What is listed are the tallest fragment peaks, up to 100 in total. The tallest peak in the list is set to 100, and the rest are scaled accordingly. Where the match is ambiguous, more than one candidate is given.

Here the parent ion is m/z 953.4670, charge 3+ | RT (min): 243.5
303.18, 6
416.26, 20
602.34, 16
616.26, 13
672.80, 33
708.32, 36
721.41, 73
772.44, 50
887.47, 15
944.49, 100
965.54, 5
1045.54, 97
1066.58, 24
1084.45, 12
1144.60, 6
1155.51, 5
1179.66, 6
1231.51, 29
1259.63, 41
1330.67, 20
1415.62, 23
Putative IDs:
#1 GANSNMHATEAFLALADVTGN[Deamidated]GLWLQR	secure
Elemental formula: C124H192N36O40S; Calculated monoisotopic mass: 2857.3817 Da; Precursor mass error: -0.9 ppm; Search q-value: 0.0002; From protein: Aldose-ketose isomerase (yihS, Q88P39); Location: 176-202; Observed mass: 2857.379 Da
Ion assignments: 303.18 is y2; 416.26 is y3; 602.34 is y4; 616.26 is b12++; 672.80 is b13++; 708.32 is b14++; 772.44 is y6; 887.47 is y7; 944.49 is y8; 1045.54 is y9; 1084.45 is b11; 1144.60 is y10; 1231.51 is b12; 1259.63 is y11; 1330.67 is y12; 1415.62 is b14

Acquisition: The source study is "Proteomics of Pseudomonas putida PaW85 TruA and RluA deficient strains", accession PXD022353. organism=Pseudomonas putida KT2440. Protease: trypsin. Mass spectrometer: LTQ Orbitrap XL.